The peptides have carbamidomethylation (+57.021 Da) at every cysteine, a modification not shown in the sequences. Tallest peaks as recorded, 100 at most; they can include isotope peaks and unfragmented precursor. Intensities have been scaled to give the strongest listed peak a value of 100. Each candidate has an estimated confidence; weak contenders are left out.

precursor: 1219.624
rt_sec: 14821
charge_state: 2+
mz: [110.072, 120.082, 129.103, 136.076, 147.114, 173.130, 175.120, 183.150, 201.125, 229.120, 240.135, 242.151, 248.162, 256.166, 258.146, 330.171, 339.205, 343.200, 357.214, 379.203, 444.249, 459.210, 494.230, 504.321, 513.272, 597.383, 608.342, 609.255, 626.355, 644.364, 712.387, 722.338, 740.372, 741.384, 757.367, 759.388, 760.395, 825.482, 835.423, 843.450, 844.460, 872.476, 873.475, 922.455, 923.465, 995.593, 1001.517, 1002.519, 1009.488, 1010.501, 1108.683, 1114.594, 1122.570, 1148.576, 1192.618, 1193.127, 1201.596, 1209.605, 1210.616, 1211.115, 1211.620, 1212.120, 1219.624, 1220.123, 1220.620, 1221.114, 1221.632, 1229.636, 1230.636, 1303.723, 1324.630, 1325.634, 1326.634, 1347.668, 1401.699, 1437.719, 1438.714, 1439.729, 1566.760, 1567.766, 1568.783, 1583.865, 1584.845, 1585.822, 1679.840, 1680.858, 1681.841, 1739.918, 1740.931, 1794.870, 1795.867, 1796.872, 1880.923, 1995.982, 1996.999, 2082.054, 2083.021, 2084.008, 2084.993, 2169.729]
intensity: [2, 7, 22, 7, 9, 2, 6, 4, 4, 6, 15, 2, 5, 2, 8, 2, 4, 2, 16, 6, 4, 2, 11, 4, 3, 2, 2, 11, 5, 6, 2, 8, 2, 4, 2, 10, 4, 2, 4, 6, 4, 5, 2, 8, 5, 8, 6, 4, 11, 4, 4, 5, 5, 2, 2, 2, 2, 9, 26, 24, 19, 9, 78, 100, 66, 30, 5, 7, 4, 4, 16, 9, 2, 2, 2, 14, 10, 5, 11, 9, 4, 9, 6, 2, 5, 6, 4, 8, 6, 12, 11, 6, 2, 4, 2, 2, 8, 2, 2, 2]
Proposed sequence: EKVSSIDLEIDSLSSLLDDMTK (0.99)
Modified residues: none | Calculated monoisotopic mass: 2437.2146 Da | Intensity explained: 81% | Bonds covered: 19 of 21 | Source protein: Zyxin (ZYX, Q15942) | Species: Homo sapiens | Neutral mass: 2437.233 Da
Marked peaks: 147.11 = y(1), 248.16 = y(2), 379.20 = y(3), 494.23 = y(4), 609.26 = y(5), 722.34 = y(6), 835.42 = y(7), 922.46 = y(8), 1009.49 = y(9), 1122.57 = y(10), 1209.61 = y(11), 1324.63 = y(12), 1437.72 = y(13), 1566.76 = y(14), 1679.84 = y(15), 1794.87 = y(16), 258.15 = b(2), 357.21 = b(3), 444.25 = b(4), 644.36 = b(6), 759.39 = b(7), 872.48 = b(8), 1001.52 = b(9), 1114.59 = b(10), 1229.64 = b(11), 129.10 = y(1)-H2O, 240.14 = b(2)-H2O, 339.21 = b(3)-H2O, 513.27 = b(5)-H2O, 626.36 = b(6)-H2O, 741.38 = b(7)-H2O, 1585.82 = b(15)-H2O, 1210.62 = prec-H2O++, 1219.62 = prec++, 173.13 = internal SI-CO, 201.13 = internal SI, 229.12 = internal ID, 760.40 = b(7) M+1, 873.48 = b(8) M+1, 923.47 = y(8) M+1, 1002.52 = b(9) M+1, 1211.12 = prec-H2O++ M+1, 1211.62 = prec-H2O++ M+2, 1212.12 = prec-H2O++ M+3, 1220.12 = prec++ M+1, 1220.62 = prec++ M+2, 1221.11 = prec++ M+3, 1230.64 = b(11) M+1, 1325.63 = y(12) M+1, 1326.63 = y(12) M+2, 1438.71 = y(13) M+1, 1439.73 = y(13) M+2, 1567.77 = y(14) M+1, 1680.86 = y(15) M+1, 1795.87 = y(16) M+1, 1796.87 = y(16) M+2

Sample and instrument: The material is from Homo sapiens. Recorded for this sample: material: cell line; strain: TYKNU. The protease here was trypsin. Ion dissociation was performed by HCD.